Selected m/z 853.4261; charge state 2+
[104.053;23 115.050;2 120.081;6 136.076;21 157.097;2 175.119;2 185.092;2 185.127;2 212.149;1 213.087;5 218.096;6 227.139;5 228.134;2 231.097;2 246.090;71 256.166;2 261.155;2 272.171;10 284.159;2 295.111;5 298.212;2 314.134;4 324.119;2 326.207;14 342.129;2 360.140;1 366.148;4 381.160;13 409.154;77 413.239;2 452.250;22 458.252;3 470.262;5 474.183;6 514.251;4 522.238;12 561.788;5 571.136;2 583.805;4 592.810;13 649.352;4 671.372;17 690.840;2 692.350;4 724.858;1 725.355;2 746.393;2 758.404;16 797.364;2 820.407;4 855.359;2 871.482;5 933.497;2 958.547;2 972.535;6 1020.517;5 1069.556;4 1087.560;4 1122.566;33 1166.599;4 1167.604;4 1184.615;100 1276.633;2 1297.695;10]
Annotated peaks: 671.37 -> y6; 758.40 -> y7; 871.48 -> y8; 972.54 -> y9; 1087.56 -> y10; 1184.62 -> y11; 592.81 -> y11++; 1297.70 -> y12; 649.35 -> y12++; 115.05 -> b1; 246.09 -> b2; 409.15 -> b3; 522.24 -> b4; 1069.56 -> y10-H2O; 1166.60 -> y11-H2O; 583.81 -> y11-H2O++; 218.10 -> a2; 381.16 -> a3; 157.10 -> int(SP-CO); 185.09 -> int(SP); 213.09 -> int(PD); 295.11 -> int(MY); 314.13 -> int(PDT); 514.25 -> int(PDTLS); 104.05 -> immonium M; 136.08 -> immonium Y; 1167.60 -> y11-H2O iso1
Putative peptide: (carb)-AMYLPDTLSPADQLK 99%
Elemental formula: C75H120N18O25S
Mass error: -1.0 ppm
Matched intensity: 72%
Species: Homo sapiens
Precursor neutral mass: 1704.838 Da
Order not shown by the fragments: P10-K15

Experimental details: The sample under study is from Homo sapiens. Conditions of this sample: material: cells; strain: 143B.TK- and its rho0 derivative (mixed); method: SILAC labelling, Q Exactive; silac mix: rho0 cells versus parental 143B.TK- cells. The digesting enzyme was trypsin. The fragments were produced by HCD.